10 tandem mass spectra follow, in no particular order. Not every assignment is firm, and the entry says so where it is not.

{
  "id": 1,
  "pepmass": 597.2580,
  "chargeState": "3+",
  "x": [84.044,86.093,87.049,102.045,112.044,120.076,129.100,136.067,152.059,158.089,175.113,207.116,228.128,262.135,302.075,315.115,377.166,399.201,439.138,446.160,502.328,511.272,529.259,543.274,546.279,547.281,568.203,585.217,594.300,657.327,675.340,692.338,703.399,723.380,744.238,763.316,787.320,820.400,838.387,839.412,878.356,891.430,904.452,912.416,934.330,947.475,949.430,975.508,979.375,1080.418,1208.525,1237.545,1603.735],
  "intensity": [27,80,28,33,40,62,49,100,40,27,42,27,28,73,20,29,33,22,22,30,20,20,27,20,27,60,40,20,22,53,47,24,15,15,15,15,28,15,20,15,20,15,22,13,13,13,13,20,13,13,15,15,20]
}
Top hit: SDQDTGNSFYQGLN[Deamidated]DK
Reliability: likely
Interpreted peaks:
- imm. Q-NH3, 84.044
- y2, 262.135
- y3, 377.166
- b4, 446.160
- y5-H2O, 529.259
- y5, 547.281
- y6-H2O, 657.327
- y6, 675.340
- y7-H2O, 820.400
- y7, 838.387

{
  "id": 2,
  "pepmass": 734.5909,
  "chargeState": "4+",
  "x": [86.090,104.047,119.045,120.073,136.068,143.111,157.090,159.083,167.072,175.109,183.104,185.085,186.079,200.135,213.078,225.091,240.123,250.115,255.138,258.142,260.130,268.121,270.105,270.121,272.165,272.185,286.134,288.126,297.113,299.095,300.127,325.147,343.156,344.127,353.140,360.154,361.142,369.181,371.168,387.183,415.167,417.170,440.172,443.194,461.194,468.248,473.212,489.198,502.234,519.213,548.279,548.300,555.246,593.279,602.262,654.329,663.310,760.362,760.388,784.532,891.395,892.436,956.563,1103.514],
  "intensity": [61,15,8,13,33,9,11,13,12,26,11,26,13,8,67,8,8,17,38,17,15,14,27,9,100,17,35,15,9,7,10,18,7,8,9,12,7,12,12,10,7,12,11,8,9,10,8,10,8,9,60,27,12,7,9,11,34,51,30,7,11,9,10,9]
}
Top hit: N[Deamidated]GIVTWEGQNLNYPSTGPDMPDFEPR
Reliability: possible
Interpreted peaks:
- a3, 258.142
- b5-H2O, 468.248
- y4, 548.279
- b6-H2O, 654.329
- y5, 663.310
- y6, 760.362
- y7, 891.395

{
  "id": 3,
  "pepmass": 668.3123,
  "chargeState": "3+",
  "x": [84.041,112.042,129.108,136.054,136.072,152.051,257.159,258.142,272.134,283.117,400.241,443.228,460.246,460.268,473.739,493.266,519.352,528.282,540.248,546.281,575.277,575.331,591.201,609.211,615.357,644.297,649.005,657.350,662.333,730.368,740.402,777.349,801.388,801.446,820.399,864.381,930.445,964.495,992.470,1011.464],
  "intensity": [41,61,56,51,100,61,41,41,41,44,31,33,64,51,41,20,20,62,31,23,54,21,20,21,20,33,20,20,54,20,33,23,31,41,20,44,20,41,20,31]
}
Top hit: DRKQETAYFSDSN[Deamidated]GQQK
Reliability: likely
Interpreted peaks:
- imm. Y, 136.072
- y2-H2O, 257.159
- y2-NH3, 258.142
- b2, 272.134
- y4-NH3, 443.228
- y4, 460.246
- b4, 528.282
- y5, 575.277
- y6-H2O, 644.297
- y7, 777.349
- y8, 864.381
- b8, 992.470

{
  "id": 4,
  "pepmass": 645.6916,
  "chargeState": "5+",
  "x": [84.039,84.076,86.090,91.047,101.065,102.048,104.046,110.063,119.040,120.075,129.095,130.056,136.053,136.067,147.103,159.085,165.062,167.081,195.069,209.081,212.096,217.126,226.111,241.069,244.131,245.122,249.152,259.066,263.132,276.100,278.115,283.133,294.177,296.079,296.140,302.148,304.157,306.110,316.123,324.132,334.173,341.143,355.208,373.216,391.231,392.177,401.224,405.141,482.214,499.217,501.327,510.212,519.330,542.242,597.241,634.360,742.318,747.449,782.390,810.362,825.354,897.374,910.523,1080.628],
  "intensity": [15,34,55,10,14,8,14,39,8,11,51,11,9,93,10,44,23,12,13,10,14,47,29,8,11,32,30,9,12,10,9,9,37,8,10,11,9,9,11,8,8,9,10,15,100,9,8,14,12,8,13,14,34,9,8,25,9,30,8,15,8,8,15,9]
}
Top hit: M[Oxidation]QEAS[Phospho]N[Deamidated]GKDTMTGHWEIMGLYIDKPFK
Reliability: unlikely
Also possible: M[Oxidation]QEASNGKDT[Phospho]MTGHWEIMGLYIDKPFK isolated at M+1 (unlikely); M[Oxidation]QEASNGKDTMTGHWEIMGLY[Phospho]IDKPFK isolated at M+1 (unlikely); M[Oxidation]QEAS[Phospho]NGKDTMTGHWEIMGLYIDKPFK isolated at M+1 (unlikely)
Interpreted peaks under the best match:
- b2, 276.100
- y2, 294.177
- b3-CH4SO, 341.143
- y3, 391.231
- b3, 405.141
- internal-TGHW, 482.214
- internal-GHWE, 510.212
- y4, 519.330
- y5, 634.360
- y6, 747.449
- y9, 1080.628

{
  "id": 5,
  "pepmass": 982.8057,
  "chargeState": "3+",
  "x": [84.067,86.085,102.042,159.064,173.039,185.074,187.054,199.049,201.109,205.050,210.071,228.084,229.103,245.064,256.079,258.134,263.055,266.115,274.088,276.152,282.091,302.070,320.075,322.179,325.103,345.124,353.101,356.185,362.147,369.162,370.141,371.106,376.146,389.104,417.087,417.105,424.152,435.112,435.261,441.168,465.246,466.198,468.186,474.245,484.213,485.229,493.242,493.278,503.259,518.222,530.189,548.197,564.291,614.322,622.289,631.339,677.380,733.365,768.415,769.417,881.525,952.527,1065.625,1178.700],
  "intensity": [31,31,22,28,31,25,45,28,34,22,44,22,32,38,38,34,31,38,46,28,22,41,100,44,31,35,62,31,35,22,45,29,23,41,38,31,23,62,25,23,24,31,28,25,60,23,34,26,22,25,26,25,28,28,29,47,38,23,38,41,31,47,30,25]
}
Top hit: N[Deamidated]GM[Oxidation]DLADEVGDETTGDMLLAIHQNIEK
Reliability: probable
Precursor error: +23.1 ppm
Explained intensity: 18%
Bonds covered: 8 of 26
Interpreted peaks:
- y2, 276.152
- b4-H2O, 417.105
- b4, 435.112
- b5-H2O, 530.189
- b5, 548.197
- y5-NH3, 614.322
- y5, 631.339
- y6, 768.415
- y8, 952.527
- y9, 1065.625
- y10, 1178.700

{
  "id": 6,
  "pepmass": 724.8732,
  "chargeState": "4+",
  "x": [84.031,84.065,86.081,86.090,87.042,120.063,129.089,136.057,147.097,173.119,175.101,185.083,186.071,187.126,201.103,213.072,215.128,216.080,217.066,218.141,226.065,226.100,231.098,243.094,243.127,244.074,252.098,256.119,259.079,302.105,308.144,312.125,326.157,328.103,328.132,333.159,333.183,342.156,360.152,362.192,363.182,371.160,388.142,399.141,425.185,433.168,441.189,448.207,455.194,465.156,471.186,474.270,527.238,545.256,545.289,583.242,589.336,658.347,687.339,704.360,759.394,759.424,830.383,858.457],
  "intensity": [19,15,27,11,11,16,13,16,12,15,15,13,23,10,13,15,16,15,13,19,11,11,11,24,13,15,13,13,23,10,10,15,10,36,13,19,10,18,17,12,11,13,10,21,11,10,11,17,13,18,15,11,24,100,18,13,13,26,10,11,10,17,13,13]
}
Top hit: NAGVEEFTVAELTM[Oxidation]LAQSEVTLPDDAK isolated at M+2
Reliability: possible
Also possible: N[Deamidated]AGVEEFTVAELTM[Oxidation]LAQSEVTLPDDAK isolated at M+1 (unlikely)
Deamidation and a 13C precursor both add about 1 Da.
Interpreted peaks under the best match:
- y3, 333.183
- y4, 448.207
- y5-H2O, 527.238
- y5, 545.256
- b6-NH3, 583.242
- y6, 658.347
- y7, 759.394
- b8-H2O, 830.383
- y8, 858.457

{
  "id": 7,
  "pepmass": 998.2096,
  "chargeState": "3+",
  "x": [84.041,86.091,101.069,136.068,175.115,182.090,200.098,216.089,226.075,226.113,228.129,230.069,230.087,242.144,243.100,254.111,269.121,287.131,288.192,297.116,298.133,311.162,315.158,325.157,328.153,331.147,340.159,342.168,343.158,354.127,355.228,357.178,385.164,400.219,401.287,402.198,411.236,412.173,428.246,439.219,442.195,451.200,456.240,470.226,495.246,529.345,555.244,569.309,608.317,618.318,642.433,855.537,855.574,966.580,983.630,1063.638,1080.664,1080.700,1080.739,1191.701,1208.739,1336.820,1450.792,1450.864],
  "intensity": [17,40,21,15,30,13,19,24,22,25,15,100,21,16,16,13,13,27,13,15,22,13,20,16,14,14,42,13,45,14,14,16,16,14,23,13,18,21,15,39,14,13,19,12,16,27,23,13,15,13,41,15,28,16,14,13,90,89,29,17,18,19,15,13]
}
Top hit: NN[Deamidated]ILSQASQAMLAQANQQPQNVLQLLR
Reliability: likely
Also possible: N[Deamidated]NILSQASQAMLAQANQQPQNVLQLLR (unlikely)
The doubt is over which residue is modified.
Interpreted peaks under the best match:
- imm. Q, 101.069
- b3-H2O, 325.157
- internal-PQN, 340.159
- b3, 343.158
- internal-LSQA, 400.219
- y3, 401.287
- b4-NH3, 439.219
- b4, 456.240
- y4, 529.345
- y5, 642.433
- y7, 855.537
- y8-NH3, 966.580
- y9-NH3, 1063.638
- y9, 1080.664
- y10-NH3, 1191.701
- y12, 1450.792

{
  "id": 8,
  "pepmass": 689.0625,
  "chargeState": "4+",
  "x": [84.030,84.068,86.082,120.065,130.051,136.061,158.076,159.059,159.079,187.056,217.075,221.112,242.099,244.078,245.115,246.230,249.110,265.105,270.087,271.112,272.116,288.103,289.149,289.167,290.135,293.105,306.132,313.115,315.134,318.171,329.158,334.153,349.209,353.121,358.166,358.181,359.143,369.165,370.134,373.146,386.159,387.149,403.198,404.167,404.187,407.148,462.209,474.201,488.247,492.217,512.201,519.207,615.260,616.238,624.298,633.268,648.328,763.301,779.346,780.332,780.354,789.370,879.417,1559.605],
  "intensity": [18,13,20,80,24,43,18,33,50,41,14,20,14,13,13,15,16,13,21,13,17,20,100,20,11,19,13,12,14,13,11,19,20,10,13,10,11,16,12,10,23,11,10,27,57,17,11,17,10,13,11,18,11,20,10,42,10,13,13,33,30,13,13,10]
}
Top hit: DATFGIYENTDKGEFWVFNDN[Deamidated]GGR
Reliability: probable
Precursor error: +6.1 ppm
Explained intensity: 23%
Bonds covered: 7 of 23
Interpreted peaks:
- a2, 159.079
- y3, 289.167
- y4, 404.187
- b5-H2O, 474.201
- b5, 492.217
- y5, 519.207
- y6-H2O, 615.260
- y6-NH3, 616.238
- y6, 633.268
- y7-NH3, 763.301
- y7, 780.332
- y8, 879.417

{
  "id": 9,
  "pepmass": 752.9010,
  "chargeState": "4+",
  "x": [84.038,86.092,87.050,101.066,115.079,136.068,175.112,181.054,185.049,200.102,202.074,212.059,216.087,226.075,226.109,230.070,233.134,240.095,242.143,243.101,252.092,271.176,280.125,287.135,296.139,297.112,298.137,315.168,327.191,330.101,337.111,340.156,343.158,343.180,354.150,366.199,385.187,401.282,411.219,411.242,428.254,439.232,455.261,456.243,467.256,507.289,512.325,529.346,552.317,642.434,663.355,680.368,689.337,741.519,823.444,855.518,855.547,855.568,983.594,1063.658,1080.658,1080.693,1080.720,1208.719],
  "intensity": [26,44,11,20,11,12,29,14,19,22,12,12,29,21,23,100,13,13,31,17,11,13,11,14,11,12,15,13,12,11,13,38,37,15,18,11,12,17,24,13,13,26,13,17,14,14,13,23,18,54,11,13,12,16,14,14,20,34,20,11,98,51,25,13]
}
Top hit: N[Deamidated]NILSQASQAM[Oxidation]LAQANQQPQNVLQLLR
Reliability: possible
Also possible: NN[Deamidated]ILSQASQAM[Oxidation]LAQANQQPQNVLQLLR (possible)
The doubt is over which residue is modified.
Interpreted peaks under the best match:
- y2-NH3, 271.176
- internal-SQA, 287.135
- a3, 315.168
- b3, 343.158
- y3, 401.282
- a4, 428.254
- internal-PQNV, 439.232
- internal-QNVL, 455.261
- b4, 456.243
- y4-NH3, 512.325
- y4, 529.346
- internal-PQNVL, 552.317
- y5, 642.434
- internal-PQNVLQ, 680.368
- y7, 855.547
- y8, 983.594
- y9, 1080.658
- y10, 1208.719

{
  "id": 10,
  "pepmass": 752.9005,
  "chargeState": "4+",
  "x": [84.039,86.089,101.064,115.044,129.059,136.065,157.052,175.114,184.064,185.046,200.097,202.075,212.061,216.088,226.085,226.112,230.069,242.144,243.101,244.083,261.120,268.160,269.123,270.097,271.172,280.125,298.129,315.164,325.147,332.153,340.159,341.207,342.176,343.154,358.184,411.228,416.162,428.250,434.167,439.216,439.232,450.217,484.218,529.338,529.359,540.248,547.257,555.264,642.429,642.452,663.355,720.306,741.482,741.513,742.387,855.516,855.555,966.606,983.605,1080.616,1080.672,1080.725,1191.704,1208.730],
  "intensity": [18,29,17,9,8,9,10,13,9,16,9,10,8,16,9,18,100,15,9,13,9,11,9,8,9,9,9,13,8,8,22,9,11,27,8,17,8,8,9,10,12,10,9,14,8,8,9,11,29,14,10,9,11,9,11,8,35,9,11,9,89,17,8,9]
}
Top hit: NN[Deamidated]ILSQASQAM[Oxidation]LAQANQQPQNVLQLLR
Reliability: unlikely
Also possible: NNILSQASQAM[Oxidation]LAQANQQPQNVLQLLR isolated at M+1 (unlikely); NNILSQ[Deamidated]ASQAM[Oxidation]LAQANQQPQNVLQLLR (unlikely); N[Deamidated]NILSQASQAM[Oxidation]LAQANQQPQNVLQLLR (unlikely)
Interpreted peaks under the best match:
- a3, 315.164
- b4-NH3, 439.216
- y4, 529.359
- y5, 642.429
- y6, 741.513
- b7, 742.387
- y7, 855.555
- y8-NH3, 966.606
- y8, 983.605
- y9, 1080.672
- y10-NH3, 1191.704
- y10, 1208.730

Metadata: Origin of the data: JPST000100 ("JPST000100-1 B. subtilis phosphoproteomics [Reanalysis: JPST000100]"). organism=Bacillus subtilis. The proteins had been digested by trypsin. Spectra from TripleTOF 5600.